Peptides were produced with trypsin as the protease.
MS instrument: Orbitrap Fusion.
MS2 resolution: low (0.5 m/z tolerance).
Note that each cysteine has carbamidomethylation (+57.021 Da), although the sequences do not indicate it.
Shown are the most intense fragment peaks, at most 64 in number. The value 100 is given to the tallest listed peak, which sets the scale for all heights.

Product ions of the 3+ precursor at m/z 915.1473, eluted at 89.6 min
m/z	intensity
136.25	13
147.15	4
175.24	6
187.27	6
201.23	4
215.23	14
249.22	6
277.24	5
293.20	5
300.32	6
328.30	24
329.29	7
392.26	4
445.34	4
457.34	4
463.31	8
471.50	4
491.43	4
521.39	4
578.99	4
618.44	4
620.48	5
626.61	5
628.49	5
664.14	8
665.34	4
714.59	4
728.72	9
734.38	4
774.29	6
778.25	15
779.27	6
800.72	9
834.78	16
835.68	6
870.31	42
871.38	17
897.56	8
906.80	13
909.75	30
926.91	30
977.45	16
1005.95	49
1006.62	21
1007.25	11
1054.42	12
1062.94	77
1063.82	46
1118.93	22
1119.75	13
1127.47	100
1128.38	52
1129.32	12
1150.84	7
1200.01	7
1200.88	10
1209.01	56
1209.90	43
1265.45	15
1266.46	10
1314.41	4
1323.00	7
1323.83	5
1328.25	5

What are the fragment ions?
175.24 (y1 +R) | 578.99 (y10 2+) | 628.49 (y11 2+ +V) | 664.14 (y12 2+ +A) | 728.72 (y13 2+ +E) | 778.25 (y14 2+ +V) | 834.78 (y15 2+ +I) | 870.31 (y16 2+ +A) | 926.91 (y17 2+ +I) | 977.45 (y18 2+ +T) | 1005.95 (y19 2+ +G) | 1062.94 (y20 2+ +N) | 1127.47 (y21 2+ +E) | 1209.01 (y22 2+ +Y) | 1265.45 (y23 2+ +L) | 1323.00 (y24 2+ +D) | 215.23 (b2 +VD) | 328.30 (b3 +L) | 491.43 (b4 +Y) | 620.48 (b5 +E) | 734.38 (b6 +N) | 187.27 (a2) | 300.32 (a3) | 463.31 (a4) | 136.25 (imm Y)

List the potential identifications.
VDLYENGTIAIVEAVSPELGNRVER
Probability correct: 99%

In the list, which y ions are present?
y1, y10, y11, y12, y13, y14, y15, y16, y17, y18, y19, y20, y21, y22, y23 and y24.

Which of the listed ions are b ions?
b2, b3, b4, b5 and b6.

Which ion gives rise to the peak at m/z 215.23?
Ion b2 is the peak at m/z 215.23: the first 2 residues (VD), charge 1+.

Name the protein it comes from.
ATP-dependent zinc metalloprotease FTSH 2, chloroplastic (FTSH2, O80860), residues 109 to 133; the same sequence is also encoded elsewhere (other genes: 3).